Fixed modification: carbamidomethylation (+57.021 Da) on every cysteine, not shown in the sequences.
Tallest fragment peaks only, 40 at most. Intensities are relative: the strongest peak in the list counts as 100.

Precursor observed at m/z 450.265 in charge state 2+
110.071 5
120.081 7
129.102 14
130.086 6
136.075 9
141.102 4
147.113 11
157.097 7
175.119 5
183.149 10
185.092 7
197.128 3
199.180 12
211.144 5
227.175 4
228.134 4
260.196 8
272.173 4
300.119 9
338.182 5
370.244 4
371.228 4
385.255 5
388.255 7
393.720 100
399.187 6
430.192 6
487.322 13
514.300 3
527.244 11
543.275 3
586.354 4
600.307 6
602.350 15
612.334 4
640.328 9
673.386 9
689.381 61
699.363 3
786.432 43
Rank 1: IPSDVQLK
Est. probability: 99%
PTMs: none
Elemental formula: C40H70N10O13
Backbone bonds with an ion: 7 of 7
Source protein: Multiple C2 and transmembrane domain-containing protein 1-like isoform X1 (LOC116295532, A0A6P8HV89)
Position in protein: 761-768
Precursor neutral mass: 898.515 Da
Residues whose order the peaks leave open: none
Peak identities:
393.720 y7++
689.381 y6+
786.432 y7+
602.350 y5+
129.102 y1-H2O+
487.322 y4+
147.113 y1+
527.244 int(PSDVQ)
183.149 a2+
300.119 int(PSD)
640.328 b6+
260.196 y2+
388.255 y3+
185.092 int(PS)
157.097 int(PS-CO)
130.086 y1-NH3+
399.187 int(PSDV)
430.192 int(SDVQ)
211.144 b2+
612.334 a6+
228.134 int(VQ)
371.228 y3-NH3+
370.244 y3-H2O+

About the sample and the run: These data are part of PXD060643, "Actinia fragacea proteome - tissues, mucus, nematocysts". The sample derives from Actinia fragacea. Experimental condition: material: nematocysts; extract: SDT buffer protein extract, trypsin digest. The protein sample was treated with trypsin for digestion. Spectrometer: Q Exactive HF.